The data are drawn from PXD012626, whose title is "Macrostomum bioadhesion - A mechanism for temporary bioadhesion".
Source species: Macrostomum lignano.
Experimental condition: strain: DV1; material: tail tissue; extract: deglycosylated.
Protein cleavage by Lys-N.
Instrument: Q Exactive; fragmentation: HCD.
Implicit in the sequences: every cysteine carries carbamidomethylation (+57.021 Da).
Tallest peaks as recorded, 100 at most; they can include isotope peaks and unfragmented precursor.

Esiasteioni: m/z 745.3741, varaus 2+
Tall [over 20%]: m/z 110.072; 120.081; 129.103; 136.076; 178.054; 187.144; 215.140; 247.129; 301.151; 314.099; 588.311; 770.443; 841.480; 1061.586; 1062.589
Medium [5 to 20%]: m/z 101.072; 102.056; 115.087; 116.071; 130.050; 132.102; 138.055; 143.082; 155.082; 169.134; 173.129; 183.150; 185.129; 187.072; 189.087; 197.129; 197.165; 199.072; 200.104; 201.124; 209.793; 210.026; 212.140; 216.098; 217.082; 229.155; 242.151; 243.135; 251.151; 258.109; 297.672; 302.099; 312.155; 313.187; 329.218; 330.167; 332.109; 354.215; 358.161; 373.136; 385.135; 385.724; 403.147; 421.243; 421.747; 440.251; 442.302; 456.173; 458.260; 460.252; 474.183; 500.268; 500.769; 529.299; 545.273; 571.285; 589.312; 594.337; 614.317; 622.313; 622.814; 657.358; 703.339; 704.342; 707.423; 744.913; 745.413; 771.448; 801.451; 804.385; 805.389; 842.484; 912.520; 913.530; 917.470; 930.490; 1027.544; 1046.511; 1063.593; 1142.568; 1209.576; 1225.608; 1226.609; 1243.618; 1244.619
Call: KTVEAQLAADDTLD
Assignment confidence: high
Error: +1.9 ppm | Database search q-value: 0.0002 | Stretches of unproven order: K1-V3, L13-D14
Peak annotations: imm(Q) at 101.07; imm(E) at 102.06; b2-H2O at 212.14; y2 at 247.13; int AAD at 258.11; int ADD at 302.10; int AQL at 313.19; int DDT-H2O at 314.10; b3 at 329.22; y3-H2O at 330.17; int DDT at 332.11; int AADD at 373.14; b7²⁺ at 385.72; int ADDT at 403.15; b8²⁺ at 421.24; b8²⁺ isotope at 421.75; b4-H2O at 440.25; b4 at 458.26; b5 at 529.30; b12²⁺ at 622.31; b12²⁺ isotope at 622.81; b6 at 657.36; b7 at 770.44; b7 isotope at 771.45; b8 at 841.48; b8 isotope at 842.48; b9 at 912.52; b9 isotope at 913.53; b10 at 1027.54; b11 at 1142.57; b12-H2O at 1225.61; b12-H2O isotope at 1226.61; b12 at 1243.62; b12 isotope at 1244.62